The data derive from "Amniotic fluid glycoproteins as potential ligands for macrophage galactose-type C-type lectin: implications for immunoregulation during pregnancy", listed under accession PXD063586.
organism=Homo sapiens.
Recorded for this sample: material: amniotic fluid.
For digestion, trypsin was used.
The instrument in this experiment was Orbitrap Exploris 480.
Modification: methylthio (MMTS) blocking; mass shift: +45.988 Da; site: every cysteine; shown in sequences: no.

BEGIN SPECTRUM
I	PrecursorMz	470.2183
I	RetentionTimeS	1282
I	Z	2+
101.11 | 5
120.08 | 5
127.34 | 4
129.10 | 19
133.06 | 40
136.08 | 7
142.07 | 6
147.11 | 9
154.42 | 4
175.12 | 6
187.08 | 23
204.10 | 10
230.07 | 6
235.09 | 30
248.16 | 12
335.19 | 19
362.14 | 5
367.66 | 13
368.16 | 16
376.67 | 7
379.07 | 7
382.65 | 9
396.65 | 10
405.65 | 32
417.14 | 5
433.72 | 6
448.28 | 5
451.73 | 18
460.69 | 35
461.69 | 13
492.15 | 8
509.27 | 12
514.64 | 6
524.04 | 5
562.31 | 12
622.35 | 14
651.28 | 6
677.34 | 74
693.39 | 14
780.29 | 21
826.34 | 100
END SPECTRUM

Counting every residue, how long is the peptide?
It contains 8 residues.

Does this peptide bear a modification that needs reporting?
Negative.

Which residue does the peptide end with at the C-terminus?
Residue: lysine (K).

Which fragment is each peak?
147.11 is y1 +K | 248.16 is y2 +T | 335.19 is y3 +S | 448.28 is y4 +L | 562.31 is y5 +N | 677.34 is y6 +D | 826.34 is y7 +C | 492.15 is b4 | 129.10 is y1-H2O | 235.09 is a2 | 379.07 is CDN internal | 101.11 is imm(K)

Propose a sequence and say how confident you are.
LCDNLSTK (near certain)